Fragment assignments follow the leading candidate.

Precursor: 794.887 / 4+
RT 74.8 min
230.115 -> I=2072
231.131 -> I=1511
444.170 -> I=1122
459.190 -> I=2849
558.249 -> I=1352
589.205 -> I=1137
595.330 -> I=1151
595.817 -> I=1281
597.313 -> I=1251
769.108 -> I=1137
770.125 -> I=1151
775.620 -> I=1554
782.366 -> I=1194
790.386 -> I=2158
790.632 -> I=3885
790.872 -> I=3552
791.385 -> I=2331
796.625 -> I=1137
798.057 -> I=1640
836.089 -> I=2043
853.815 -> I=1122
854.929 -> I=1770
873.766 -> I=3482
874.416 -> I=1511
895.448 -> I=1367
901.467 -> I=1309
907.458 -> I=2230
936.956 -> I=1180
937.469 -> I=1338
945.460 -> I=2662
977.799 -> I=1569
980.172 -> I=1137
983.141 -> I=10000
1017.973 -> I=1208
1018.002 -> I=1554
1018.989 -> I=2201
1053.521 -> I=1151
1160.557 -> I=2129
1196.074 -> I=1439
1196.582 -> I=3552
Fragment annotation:
ion	m/z
y14++	854.929
y16++	1018.002
y17++	1053.521
y19++	1160.557
y20++	1196.074
y22+++	873.766
y25+++	983.141
b2+	230.115
b4+	459.190
b5+	558.249
b16++	936.956
parent-H2O++++	790.386
parent-NH3++++	790.632
y20++ isotope	1196.582
Peptide: TQNDVDIADVAYYFEKDVKDESLFHSK
ID confidence: probable
Mods: none
Intensity explained: 49%
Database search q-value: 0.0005
Protein match: Epithelial cell adhesion molecule (EPCAM, Q3T0L5)
Position in protein: 203-229
Measured neutral mass: 3175.519 Da
Order not shown by the fragments: T1-Q2, N3-D4, D6-I7, D9-V10, F14-K16, D17-K27

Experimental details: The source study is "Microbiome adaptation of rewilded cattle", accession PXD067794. Species of origin: Bos taurus. Recorded for this sample: material: feces; setting: rewilded free-ranging herd, forest and coastal foraging; extract: microbial cell protein, in-gel tryptic digest. Digested with trypsin. Data were collected on timsTOF Pro.